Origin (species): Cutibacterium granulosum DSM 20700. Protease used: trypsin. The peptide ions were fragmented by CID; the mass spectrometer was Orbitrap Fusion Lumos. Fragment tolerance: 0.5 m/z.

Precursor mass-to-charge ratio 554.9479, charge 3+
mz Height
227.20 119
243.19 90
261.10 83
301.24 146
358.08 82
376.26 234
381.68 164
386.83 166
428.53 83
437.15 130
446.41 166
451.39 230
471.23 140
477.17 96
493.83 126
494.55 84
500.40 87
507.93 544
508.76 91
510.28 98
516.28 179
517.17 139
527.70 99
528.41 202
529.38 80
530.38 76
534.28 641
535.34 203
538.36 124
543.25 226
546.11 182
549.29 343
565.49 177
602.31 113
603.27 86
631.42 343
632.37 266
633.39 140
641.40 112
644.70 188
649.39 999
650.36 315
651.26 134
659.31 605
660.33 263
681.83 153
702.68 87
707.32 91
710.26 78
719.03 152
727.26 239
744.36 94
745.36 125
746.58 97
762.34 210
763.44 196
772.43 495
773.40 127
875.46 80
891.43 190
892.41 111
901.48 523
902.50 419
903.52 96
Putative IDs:
#1 IIDSVMIELDGTDNK, probability 99%
Mods: none
Molecular formula: C70H119N17O27S
Calculated monoisotopic mass: 1661.8182 Da
Share of listed intensity explained: 62%
From protein: Enolase (eno, U1F899)
Organism: Cutibacterium granulosum
Observed mass: 1661.822 Da
Identified fragments: b2 at 227.20; y2-H2O at 243.19; y2 at 261.10; y3 at 376.26; y7++ at 381.68; b7++ at 386.83; y8++ at 446.41; b8++ at 451.39; y4 at 477.17; b9++ at 507.93; b5-H2O at 510.28; y5-H2O at 516.28; b5 at 528.41; b5 isotope at 529.38; y5 at 534.28; y5 isotope at 535.34; precursor-H2O+++ at 549.29; b10++ at 565.49; b6-H2O at 641.40; y6 at 649.39; y6 isotope at 650.36; b6 at 659.31; b6 isotope at 660.33; y13++ at 719.03; y7 at 762.34; b7 at 772.43; b7 isotope at 773.40; y8 at 891.43; y8 isotope at 892.41; b8 at 901.48